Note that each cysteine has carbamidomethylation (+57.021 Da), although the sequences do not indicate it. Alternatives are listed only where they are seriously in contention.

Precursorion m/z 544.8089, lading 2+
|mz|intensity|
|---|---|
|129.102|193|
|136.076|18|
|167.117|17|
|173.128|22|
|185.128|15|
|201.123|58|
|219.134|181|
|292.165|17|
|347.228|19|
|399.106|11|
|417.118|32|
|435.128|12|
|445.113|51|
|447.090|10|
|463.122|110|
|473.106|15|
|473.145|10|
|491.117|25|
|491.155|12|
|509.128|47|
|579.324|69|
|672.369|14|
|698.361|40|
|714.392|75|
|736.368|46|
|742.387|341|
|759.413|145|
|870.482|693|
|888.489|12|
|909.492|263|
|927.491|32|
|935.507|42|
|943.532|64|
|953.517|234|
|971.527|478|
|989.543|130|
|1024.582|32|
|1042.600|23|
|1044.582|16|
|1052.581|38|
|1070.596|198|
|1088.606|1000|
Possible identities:
- [Gln->pyro-Glu]-QPRLTYKTV - 98%
Theoretical neutral mass: 1087.6026 Da
Precursor error: +0.6 ppm
Share of listed intensity explained: 67%
Bond coverage: 4 of 8
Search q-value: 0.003
Protein: V-type proton ATPase subunit B, brain isoform (ATP6V1B2, P21281)
Position in protein: 42-50
Fragment ions: 219.134 -> y2 +TV, 347.228 -> y3 +K, 579.324 -> b5, 742.387 -> b6 +Y, 870.482 -> b7 +K, 971.527 -> b8 +T, 201.123 -> y2-H2O, 953.517 -> b8-H2O, 714.392 -> a6, 943.532 -> a8, 1088.606 -> prec, 292.165 -> internal YK, 136.076 -> immonium Y

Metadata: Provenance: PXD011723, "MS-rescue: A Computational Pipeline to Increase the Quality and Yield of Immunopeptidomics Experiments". Sample source (organism): Homo sapiens. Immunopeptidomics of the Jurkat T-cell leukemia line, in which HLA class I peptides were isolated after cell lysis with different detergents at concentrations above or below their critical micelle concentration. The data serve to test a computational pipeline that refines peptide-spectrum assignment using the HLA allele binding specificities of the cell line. The workflow contained no protease digestion step. For these measurements the instrument was Orbitrap Fusion Lumos.